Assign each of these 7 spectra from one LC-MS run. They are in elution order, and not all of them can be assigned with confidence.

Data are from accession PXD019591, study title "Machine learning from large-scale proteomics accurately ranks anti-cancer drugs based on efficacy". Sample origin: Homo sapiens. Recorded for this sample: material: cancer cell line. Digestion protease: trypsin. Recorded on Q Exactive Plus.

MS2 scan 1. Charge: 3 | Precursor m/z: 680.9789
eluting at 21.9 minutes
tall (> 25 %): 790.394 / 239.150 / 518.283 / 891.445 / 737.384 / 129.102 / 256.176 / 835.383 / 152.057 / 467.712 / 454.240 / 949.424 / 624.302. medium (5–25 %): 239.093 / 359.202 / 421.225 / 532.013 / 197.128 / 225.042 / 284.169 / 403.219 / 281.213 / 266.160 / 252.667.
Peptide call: VRPSS(+79.97)DLNNSTGQSPHHK
Estimated probability: 55%
Lower-ranked matches: VRPS(+79.97)SDLNNSTGQSPHHK 45%
Positional isomers that this scan does not fully resolve.
Peak annotations (first sequence): 284.169 -> y2 | 421.225 -> y3 | 518.283 -> y4 | 790.394 -> y7 | 891.445 -> y8 | 256.176 -> b2 | 835.383 -> b7 | 949.424 -> b8 | 129.102 -> y1-H2O | 266.160 -> y2-H2O | 403.219 -> y3-H2O | 239.150 -> b2-NH3 | 624.302 -> b6-H3PO4 | 737.384 -> b7-H3PO4

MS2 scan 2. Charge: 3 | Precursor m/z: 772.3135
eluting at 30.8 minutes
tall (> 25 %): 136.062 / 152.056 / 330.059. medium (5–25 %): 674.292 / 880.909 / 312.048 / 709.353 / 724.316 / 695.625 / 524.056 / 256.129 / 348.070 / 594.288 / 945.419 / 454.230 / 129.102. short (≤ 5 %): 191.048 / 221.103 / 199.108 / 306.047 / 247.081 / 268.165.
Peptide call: unknown

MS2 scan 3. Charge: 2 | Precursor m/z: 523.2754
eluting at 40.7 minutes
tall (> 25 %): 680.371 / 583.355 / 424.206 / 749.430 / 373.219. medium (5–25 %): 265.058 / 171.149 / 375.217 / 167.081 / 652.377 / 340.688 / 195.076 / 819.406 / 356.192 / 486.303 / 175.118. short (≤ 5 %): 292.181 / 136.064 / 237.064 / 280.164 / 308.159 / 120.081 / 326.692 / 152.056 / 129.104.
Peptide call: unidentified

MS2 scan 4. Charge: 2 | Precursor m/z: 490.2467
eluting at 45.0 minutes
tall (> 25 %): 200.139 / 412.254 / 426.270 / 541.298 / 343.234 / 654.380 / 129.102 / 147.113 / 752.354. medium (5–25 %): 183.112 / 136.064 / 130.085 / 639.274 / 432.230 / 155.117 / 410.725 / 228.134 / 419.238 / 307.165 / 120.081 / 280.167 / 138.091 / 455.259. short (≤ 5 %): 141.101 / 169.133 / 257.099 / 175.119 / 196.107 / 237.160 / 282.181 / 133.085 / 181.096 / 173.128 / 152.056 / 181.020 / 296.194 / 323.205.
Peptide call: NLLDT(+79.97)PVK
Estimated probability: 90%
Peak annotations: 147.113 -> y1 | 343.234 -> y3 | 639.274 -> y5 | 752.354 -> y6 | 228.134 -> b2 | 129.102 -> y1-H2O | 130.085 -> y1-NH3 | 426.270 -> y4-H3PO4 | 541.298 -> y5-H3PO4 | 654.380 -> y6-H3PO4 | 323.205 -> b3-H2O | 200.139 -> a2

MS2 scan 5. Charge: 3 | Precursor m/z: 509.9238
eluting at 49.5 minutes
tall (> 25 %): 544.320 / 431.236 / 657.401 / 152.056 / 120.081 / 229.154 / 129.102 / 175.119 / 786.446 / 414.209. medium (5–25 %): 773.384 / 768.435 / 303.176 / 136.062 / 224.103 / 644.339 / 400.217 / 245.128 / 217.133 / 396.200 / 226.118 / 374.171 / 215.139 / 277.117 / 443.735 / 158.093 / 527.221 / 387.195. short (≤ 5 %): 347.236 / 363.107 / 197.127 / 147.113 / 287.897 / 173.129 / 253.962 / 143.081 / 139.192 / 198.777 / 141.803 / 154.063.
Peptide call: TKST(+79.97)PFELIQQR
Estimated probability: 50%
Lower-ranked matches: TKS(+79.97)TPFELIQQR 30%; T(+79.97)KSTPFELIQQR 15%
Positional isomers that this scan does not fully resolve.
Peak annotations (first sequence): 175.119 -> y1 | 303.176 -> y2 | 431.236 -> y3 | 544.320 -> y4 | 657.401 -> y5 | 786.446 -> y6 | 158.093 -> y1-NH3 | 414.209 -> y3-NH3 | 768.435 -> y6-H2O | 400.217 -> b4-H3PO4 | 644.339 -> b6-H3PO4 | 773.384 -> b7-H3PO4 | 387.195 -> b7-H3PO4^2+ | 443.735 -> b8-H3PO4^2+ | 217.133 -> internal-PF-CO | 245.128 -> internal-PF | 277.117 -> internal-FE | 374.171 -> internal-PFE | 120.081 -> Imm-F

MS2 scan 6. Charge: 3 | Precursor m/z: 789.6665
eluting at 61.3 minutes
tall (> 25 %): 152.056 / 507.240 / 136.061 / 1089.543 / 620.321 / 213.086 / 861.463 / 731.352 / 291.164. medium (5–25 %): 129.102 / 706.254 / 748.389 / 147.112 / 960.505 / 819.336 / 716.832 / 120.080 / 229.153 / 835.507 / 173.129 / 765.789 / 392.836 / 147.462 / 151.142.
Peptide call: M(+15.99)SSFDAS(+79.97)LPDMNNLQISEGSK
Estimated probability: 35%
Lower-ranked matches: M(+15.99)S(+79.97)SFDASLPDMNNLQISEGSK 30%; M(+15.99)SS(+79.97)FDASLPDMNNLQISEGSK 25%; another sequence or form 10%
Positional isomers that this scan does not fully resolve.
Peak annotations (first sequence): 147.112 -> y1 | 291.164 -> y3 | 507.240 -> y5 | 620.321 -> y6 | 748.389 -> y7 | 861.463 -> y8 | 1089.543 -> y10 | 716.832 -> y13^2+ | 129.102 -> y1-H2O | 731.352 -> y7-NH3 | 213.086 -> internal-PD | 120.080 -> Imm-F

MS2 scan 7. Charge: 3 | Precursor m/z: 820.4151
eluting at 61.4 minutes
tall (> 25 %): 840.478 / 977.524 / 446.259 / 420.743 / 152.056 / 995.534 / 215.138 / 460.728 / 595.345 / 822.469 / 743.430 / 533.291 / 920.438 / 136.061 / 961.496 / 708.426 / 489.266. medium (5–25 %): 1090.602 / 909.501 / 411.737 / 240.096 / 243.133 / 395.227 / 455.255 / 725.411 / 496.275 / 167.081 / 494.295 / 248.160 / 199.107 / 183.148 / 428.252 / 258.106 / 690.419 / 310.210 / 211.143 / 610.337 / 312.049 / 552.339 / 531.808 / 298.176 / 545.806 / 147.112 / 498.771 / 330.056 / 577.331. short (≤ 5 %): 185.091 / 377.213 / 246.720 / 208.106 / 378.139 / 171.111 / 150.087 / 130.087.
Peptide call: TPSPLVLEGTIEQSS(+79.97)PPLSPTTK
Estimated probability: 95%
Peak annotations: 147.112 -> y1 | 248.160 -> y2 | 446.259 -> y4 | 533.291 -> y5 | 743.430 -> y7 | 840.478 -> y8 | 420.743 -> y8^2+ | 199.107 -> b2 | 496.275 -> b5 | 595.345 -> b6 | 708.426 -> b7 | 995.534 -> b10 | 130.087 -> y1-NH3 | 428.252 -> y4-H2O | 725.411 -> y7-H2O | 822.469 -> y8-H2O | 411.737 -> y8-H2O^2+ | 909.501 -> y9-H3PO4 | 455.255 -> y9-H3PO4^2+ | 498.771 -> y10-H3PO4^2+ | 577.331 -> b6-H2O | 690.419 -> b7-H2O | 977.524 -> b10-H2O | 1090.602 -> b11-H2O | 171.111 -> a2 | 167.081 -> internal-PS-H2O | 183.148 -> internal-PL-CO | 185.091 -> internal-PS | 211.143 -> internal-PL | 215.138 -> internal-TI | 240.096 -> internal-EQ-H2O | 243.133 -> internal-LE | 258.106 -> internal-EQ | 298.176 -> internal-SPL | 310.210 -> internal-PLV | 395.227 -> internal-PSPL | 494.295 -> internal-PSPLV | 552.339 -> internal-PLVLE